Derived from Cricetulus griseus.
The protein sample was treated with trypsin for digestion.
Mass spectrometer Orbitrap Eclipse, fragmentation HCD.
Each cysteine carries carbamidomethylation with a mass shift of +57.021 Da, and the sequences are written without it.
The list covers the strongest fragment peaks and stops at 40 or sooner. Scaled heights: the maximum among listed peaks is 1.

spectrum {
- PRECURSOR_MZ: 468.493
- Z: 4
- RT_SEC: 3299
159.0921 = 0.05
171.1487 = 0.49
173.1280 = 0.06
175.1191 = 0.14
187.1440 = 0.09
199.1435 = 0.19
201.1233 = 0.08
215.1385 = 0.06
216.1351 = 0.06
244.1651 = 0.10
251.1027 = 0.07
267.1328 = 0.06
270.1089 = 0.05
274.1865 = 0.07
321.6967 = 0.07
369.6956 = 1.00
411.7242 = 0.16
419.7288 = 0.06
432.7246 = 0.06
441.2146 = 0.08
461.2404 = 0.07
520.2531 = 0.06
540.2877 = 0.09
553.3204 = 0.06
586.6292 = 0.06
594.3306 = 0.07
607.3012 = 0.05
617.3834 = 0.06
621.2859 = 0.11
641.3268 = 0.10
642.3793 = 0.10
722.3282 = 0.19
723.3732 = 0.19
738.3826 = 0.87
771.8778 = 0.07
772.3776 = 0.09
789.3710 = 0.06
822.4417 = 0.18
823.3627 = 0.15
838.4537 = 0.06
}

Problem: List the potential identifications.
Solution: ISKESEDFIVEQYKR
Match confidence: 0.99
Competing matches: -

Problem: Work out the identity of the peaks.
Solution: y1 175.1191, y4 594.3306, y5 723.3732, y6 822.4417, y6++ 411.7242, y12++ 771.8778, y14+++ 586.6292, b2 201.1233, b7 789.3710, a2 173.1280, y12++ iso1 772.3776

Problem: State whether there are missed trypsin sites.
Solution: 2 missed, following K3 and K14.

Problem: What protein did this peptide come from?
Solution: Lactase/phlorizin hydrolase (I79_003354, G3GZQ9), residues 543 to 557 (shared; other genes: 1).

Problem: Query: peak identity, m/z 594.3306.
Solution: For m/z 594.3306, the assignment is y4: the last 4 residues (QYKR), charge 1+.

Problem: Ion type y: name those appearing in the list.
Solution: y1, y4, y5, y6, y12 and y14.